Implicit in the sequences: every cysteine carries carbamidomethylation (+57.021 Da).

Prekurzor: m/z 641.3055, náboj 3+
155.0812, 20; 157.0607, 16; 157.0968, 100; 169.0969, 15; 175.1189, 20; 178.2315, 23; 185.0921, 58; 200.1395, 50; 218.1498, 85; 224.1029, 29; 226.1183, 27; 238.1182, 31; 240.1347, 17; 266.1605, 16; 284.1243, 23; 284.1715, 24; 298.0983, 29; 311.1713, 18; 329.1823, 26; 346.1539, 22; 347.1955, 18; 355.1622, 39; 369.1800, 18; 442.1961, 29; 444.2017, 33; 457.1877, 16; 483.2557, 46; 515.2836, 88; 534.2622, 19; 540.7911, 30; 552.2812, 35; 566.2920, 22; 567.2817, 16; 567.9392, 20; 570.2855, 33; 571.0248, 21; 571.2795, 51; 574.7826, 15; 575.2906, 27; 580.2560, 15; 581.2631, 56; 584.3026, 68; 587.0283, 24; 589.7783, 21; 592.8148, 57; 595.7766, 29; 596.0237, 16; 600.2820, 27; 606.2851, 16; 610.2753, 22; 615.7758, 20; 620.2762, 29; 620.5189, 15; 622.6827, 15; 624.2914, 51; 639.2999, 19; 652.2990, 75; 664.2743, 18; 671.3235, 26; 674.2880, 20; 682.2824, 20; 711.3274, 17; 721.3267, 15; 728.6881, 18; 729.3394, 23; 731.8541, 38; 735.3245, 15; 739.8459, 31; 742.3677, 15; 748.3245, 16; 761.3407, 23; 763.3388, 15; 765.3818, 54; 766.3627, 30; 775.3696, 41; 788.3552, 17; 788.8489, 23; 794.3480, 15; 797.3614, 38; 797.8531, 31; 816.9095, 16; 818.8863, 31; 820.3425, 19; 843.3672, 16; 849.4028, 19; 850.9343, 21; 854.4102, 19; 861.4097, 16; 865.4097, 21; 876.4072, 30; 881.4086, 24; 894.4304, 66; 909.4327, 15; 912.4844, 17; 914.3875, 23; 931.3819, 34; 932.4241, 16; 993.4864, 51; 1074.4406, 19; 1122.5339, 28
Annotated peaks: 284.17 -> y2 +HK; 444.20 -> y3 +C; 581.26 -> y4 +H; 652.30 -> y5 +A; 765.38 -> y6 +I; 894.43 -> y7 +E; 993.49 -> y8 +V; 1122.53 -> y9 +E; 711.33 -> y12²⁺ +GNQ; 671.32 -> b13²⁺; 739.85 -> b14²⁺ +H; 266.16 -> y2-H2O; 876.41 -> y7-H2O; 788.36 -> y14-NH3²⁺
Peptide call: SNKNGGNQEVEIAHCHK [very high]
Theoretical neutral mass: 1920.8861 Da; Mass error: +4.5 ppm; Matched intensity: 18%; Observed mass: 1920.895 Da

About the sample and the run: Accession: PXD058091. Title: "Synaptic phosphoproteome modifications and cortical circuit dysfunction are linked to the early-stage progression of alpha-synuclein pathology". The sample was obtained from Mus musculus. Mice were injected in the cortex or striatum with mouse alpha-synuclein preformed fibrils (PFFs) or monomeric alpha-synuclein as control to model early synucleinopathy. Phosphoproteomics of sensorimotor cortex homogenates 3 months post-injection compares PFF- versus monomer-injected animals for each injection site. Sample details: strain: C57; material: sensorimotor cortex homogenate; treatment: monomeric alpha-synuclein (control); time: 3 months post-injection; extract: phosphopeptide enrichment (PolyMAC). Digest: trypsin. The mass spectrometer used was Orbitrap Fusion Lumos, with HCD as the fragmentation method.